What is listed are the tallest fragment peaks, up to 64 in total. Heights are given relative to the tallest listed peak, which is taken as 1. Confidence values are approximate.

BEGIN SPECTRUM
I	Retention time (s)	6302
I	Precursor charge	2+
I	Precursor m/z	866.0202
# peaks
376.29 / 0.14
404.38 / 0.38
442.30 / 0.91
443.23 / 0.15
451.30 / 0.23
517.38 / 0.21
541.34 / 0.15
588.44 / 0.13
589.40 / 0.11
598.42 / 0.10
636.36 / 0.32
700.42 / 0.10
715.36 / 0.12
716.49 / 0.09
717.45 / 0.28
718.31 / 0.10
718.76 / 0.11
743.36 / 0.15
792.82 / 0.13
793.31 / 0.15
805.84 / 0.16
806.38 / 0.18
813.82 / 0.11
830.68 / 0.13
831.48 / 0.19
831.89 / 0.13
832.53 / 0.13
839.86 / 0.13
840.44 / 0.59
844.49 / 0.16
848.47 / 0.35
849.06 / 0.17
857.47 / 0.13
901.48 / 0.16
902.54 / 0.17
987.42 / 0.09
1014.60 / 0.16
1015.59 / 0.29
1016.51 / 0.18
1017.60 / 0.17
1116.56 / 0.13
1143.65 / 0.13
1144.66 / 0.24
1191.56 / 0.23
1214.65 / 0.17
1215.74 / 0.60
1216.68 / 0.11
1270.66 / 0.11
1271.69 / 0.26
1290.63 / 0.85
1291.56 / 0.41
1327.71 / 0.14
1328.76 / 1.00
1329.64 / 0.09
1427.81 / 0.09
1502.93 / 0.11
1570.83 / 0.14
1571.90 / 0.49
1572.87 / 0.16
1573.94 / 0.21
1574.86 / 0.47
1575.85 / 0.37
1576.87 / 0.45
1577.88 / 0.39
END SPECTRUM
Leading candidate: [TMTpro]-VIAELGELTLAAAR
Match confidence: 0.99
Chemical formula: C71[13C]7H136N18[15N]2O23
Error: -0.2 ppm
Cleavages seen: 7 of 13
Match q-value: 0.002
Source protein: alpha-mannosidase (KY5_6388c, A0A291QIR7)
Residues: 600-613
Taxon: Streptomyces formicae
Observed mass: 1730.026 Da
Order taken from the database: L8-R14
Matched peaks: 404.38 = b1 | 717.45 = b4 | 451.30 = y9^2 | 517.38 = b2 | 1214.65 = y12 | 901.48 = y9 | 1014.60 = y10 | 844.49 = y8 | 376.29 = a1 | 1327.71 = y13 | 830.68 = b5 | 1143.65 = y11 | 588.44 = b3 | 715.36 = y7 | 718.31 = b4 iso1

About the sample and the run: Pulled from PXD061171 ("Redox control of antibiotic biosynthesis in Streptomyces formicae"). Organism(s): Streptomyces formicae. Conditions of this sample: material: whole-cell biomass; medium: SFM agar; time: 5 days growth. Proteolysis: trypsin. Fragment spectra were generated by CID and measured on Orbitrap Eclipse. Fragment tolerance: 0.5 m/z.